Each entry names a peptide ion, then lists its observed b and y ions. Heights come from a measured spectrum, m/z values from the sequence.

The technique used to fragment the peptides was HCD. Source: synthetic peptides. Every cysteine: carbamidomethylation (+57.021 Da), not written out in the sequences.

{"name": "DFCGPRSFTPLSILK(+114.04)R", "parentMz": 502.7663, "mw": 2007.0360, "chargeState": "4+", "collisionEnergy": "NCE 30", "ms2": [[175.119, 0.140, "y1"], [263.103, 0.110, "b2"], [265.674, 0.050, "y3^2"], [322.216, 0.060, "y4^2"], [365.732, 0.050, "y5^2"], [417.257, 0.370, "y2"], [423.133, 0.070, "b3"], [470.801, 0.180, "y7^2"], [530.341, 0.860, "y3"], [534.732, 0.190, "b9^2"], [583.258, 0.110, "b10^2"], [639.800, 0.030, "b11^2"], [643.425, 0.330, "y4"], [683.316, 0.030, "b12^2"], [730.457, 1.000, "y5"], [843.541, 0.120, "y6"], [940.594, 0.100, "y7"], [967.409, 0.060, "b8"], [1068.457, 0.220, "b9"], [1365.626, 0.020, "b12"]]}

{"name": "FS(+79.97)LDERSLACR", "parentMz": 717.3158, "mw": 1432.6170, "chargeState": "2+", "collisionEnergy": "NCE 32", "ms2": [[175.119, 0.150, "y1"], [335.150, 0.020, "y2"], [381.706, 0.150, "y6^2"], [406.187, 0.040, "y3"], [446.227, 1.000, "y7^2"], [503.740, 0.040, "y8^2"], [519.271, 0.020, "y4"], [560.282, 0.070, "y9^2"], [606.303, 0.100, "y5"]]}

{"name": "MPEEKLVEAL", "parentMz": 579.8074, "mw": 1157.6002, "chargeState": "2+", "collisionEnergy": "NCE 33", "ms2": [[132.102, 0.730, "y1"], [203.139, 0.560, "y2"], [229.101, 0.080, "b2"], [332.182, 0.080, "y3"], [358.143, 0.130, "b3"], [431.250, 0.030, "y4"], [487.186, 0.110, "b4"], [514.287, 1.000, "y9^2"], [615.281, 0.120, "b5"], [672.429, 0.090, "y6"], [728.365, 0.300, "b6"], [801.472, 0.210, "y7"], [827.433, 0.200, "b7"], [930.514, 0.320, "y8"], [956.476, 0.220, "b8"], [1027.567, 0.600, "y9"]]}

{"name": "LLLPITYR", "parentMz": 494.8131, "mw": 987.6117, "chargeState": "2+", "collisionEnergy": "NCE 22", "ms2": [[227.175, 1.000, "b2"], [325.187, 0.370, "y5^2"], [340.259, 0.310, "b3"], [381.729, 0.580, "y6^2"], [439.230, 0.020, "y3"], [552.314, 0.020, "y4"], [649.367, 0.870, "y5"], [762.451, 0.260, "y6"], [875.535, 0.020, "y7"]]}

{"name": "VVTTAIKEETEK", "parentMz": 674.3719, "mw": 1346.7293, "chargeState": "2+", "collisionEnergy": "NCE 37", "ms2": [[147.113, 0.330, "y1"], [199.144, 1.000, "b2"], [276.155, 0.120, "y2"], [300.192, 0.170, "b3"], [377.203, 0.280, "y3"], [382.195, 0.060, "y6^2"], [438.737, 0.080, "y7^2"], [472.277, 0.080, "b5"], [474.256, 0.160, "y8^2"], [506.246, 0.250, "y4"], [524.780, 0.250, "y9^2"], [575.304, 0.470, "y10^2"], [585.361, 0.020, "b6"], [601.319, 0.040, "b11^2"], [624.838, 0.120, "y11^2"], [635.288, 0.550, "y5"], [763.383, 0.860, "y6"], [842.498, 0.030, "b8"], [876.467, 0.540, "y7"], [947.504, 0.560, "y8"], [971.541, 0.030, "b9"], [1048.552, 0.420, "y9"], [1149.600, 0.770, "y10"], [1248.668, 0.040, "y11"]]}

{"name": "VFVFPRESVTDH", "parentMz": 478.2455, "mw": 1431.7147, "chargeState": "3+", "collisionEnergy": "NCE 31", "ms2": [[156.077, 0.690, "y1"], [247.144, 0.480, "b2"], [271.104, 0.190, "y2"], [346.213, 0.020, "b3"], [372.151, 0.110, "y3"], [470.728, 0.360, "y8^2"], [471.220, 0.170, "y4"], [544.262, 0.540, "y9^2"], [558.252, 0.020, "y5"], [593.796, 1.000, "y10^2"], [667.330, 0.410, "y11^2"], [940.448, 0.130, "y8"], [962.509, 0.020, "b8"], [1087.517, 0.040, "y9"]]}

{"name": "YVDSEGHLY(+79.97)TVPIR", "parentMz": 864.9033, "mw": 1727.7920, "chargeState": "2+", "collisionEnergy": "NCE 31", "ms2": [[175.119, 0.330, "y1"], [263.139, 0.160, "b2"], [288.203, 0.020, "y2"], [378.166, 0.150, "b3"], [385.256, 1.000, "y3"], [465.198, 0.050, "b4"], [484.324, 0.130, "y4"], [539.776, 0.380, "y8^2"], [568.287, 0.360, "y9^2"], [585.372, 0.230, "y5"], [594.241, 0.020, "b5"], [632.808, 0.060, "y10^2"], [651.262, 0.020, "b6"], [676.324, 0.630, "y11^2"], [733.837, 0.860, "y12^2"], [783.372, 0.260, "y13^2"], [788.321, 0.260, "b7"], [828.402, 0.520, "y6"], [901.405, 0.180, "b8"], [941.486, 0.660, "y7"], [1078.545, 0.260, "y8"], [1135.566, 0.510, "y9"], [1144.435, 0.090, "b9"], [1245.482, 0.070, "b10"], [1264.609, 0.080, "y10"], [1344.551, 0.150, "b11"], [1351.641, 0.120, "y11"], [1466.667, 0.250, "y12"], [1554.688, 0.030, "b13"]]}

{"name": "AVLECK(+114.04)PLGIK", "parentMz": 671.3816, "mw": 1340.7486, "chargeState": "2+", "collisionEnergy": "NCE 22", "ms2": [[147.113, 0.080, "y1"], [171.113, 0.140, "b2"], [260.197, 0.030, "y2"], [284.197, 0.100, "b3"], [317.218, 0.070, "y3"], [385.250, 0.030, "y6^2"], [413.239, 0.120, "b4"], [465.265, 0.040, "y7^2"], [527.355, 0.200, "y5"], [529.787, 0.180, "y8^2"], [586.329, 1.000, "y9^2"], [635.863, 0.070, "y10^2"], [769.493, 0.090, "y6"], [815.408, 0.130, "b6"], [912.461, 0.020, "b7"], [929.524, 0.340, "y7"], [1025.545, 0.090, "b8"], [1058.566, 0.280, "y8"], [1082.566, 0.040, "b9"], [1171.650, 0.180, "y9"], [1195.650, 0.120, "b10"]]}

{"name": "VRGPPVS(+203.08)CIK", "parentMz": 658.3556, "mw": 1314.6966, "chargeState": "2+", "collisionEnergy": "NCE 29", "ms2": [[147.113, 1.000, "y1"], [256.177, 0.400, "b2"], [260.197, 0.410, "y2"], [420.228, 0.240, "y3"], [606.372, 0.670, "b6"], [1060.534, 0.340, "y8"], [1169.598, 0.350, "b9"]]}

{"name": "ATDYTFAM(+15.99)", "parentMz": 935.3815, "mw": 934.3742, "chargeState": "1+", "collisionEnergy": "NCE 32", "ms2": [[166.053, 0.830, "y1"], [173.092, 0.180, "b2"], [237.090, 1.000, "y2"], [288.119, 0.380, "b3"], [384.159, 0.420, "y3"], [451.182, 0.170, "b4"], [485.206, 0.120, "y4"], [552.230, 0.230, "b5"], [699.298, 0.130, "b6"]]}

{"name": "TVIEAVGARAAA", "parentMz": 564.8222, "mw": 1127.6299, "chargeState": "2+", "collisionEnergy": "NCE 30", "ms2": [[161.092, 0.030, "y2"], [201.123, 0.920, "b2"], [314.207, 0.190, "b3"], [388.230, 0.060, "y4"], [443.250, 0.120, "b4"], [449.261, 0.030, "b9^2"], [459.267, 0.110, "y5"], [464.764, 0.060, "y10^2"], [484.780, 0.050, "b10^2"], [514.287, 0.160, "b5"], [516.289, 1.000, "y6"], [520.298, 0.080, "b11^2"], [615.357, 0.640, "y7"], [686.394, 0.930, "y8"], [815.437, 0.840, "y9"], [897.515, 0.040, "b9"], [928.521, 0.870, "y10"], [968.552, 0.020, "b10"]]}

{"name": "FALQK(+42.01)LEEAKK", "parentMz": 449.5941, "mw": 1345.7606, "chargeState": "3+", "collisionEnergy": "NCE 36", "ms2": [[147.113, 0.740, "y1"], [219.113, 0.950, "b2"], [275.208, 0.620, "y2"], [315.684, 0.040, "b5^2"], [332.197, 0.210, "b3"], [346.245, 0.700, "y3"], [372.226, 0.080, "b6^2"], [444.263, 0.070, "y7^2"], [460.255, 0.250, "b4"], [475.287, 0.590, "y4"], [508.293, 0.130, "y8^2"], [564.835, 0.150, "y9^2"], [600.353, 0.030, "y10^2"], [604.330, 1.000, "y5"], [630.361, 0.190, "b5"], [717.414, 0.980, "y6"], [887.520, 0.980, "y7"], [1015.578, 0.170, "y8"]]}

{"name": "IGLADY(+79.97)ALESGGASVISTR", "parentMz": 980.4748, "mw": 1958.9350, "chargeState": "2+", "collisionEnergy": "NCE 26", "ms2": [[171.113, 0.020, "b2"], [175.119, 0.070, "y1"], [276.167, 0.080, "y2"], [284.197, 0.130, "b3"], [355.234, 0.080, "b4"], [363.199, 0.500, "y3"], [470.261, 0.120, "b5"], [476.283, 0.380, "y4"], [575.351, 0.120, "y5"], [662.383, 0.240, "y6"], [713.291, 0.120, "b6"], [733.420, 0.100, "y7"], [784.328, 0.300, "b7"], [790.442, 0.200, "y8"], [803.361, 0.010, "y15^2"], [838.880, 0.110, "y16^2"], [847.463, 0.560, "y9"], [895.422, 0.050, "y17^2"], [897.412, 0.230, "b8"], [923.933, 0.050, "y18^2"], [934.495, 1.000, "y10"], [1026.454, 0.280, "b9"], [1063.538, 0.820, "y11"], [1113.486, 0.090, "b10"], [1170.508, 0.040, "b11"], [1176.622, 0.430, "y12"], [1227.529, 0.030, "b12"], [1247.659, 0.340, "y13"], [1298.566, 0.080, "b13"], [1385.599, 0.010, "b14"], [1484.667, 0.050, "b15"], [1490.689, 0.160, "y14"], [1597.751, 0.090, "b16"], [1605.716, 0.200, "y15"], [1676.753, 0.030, "y16"]]}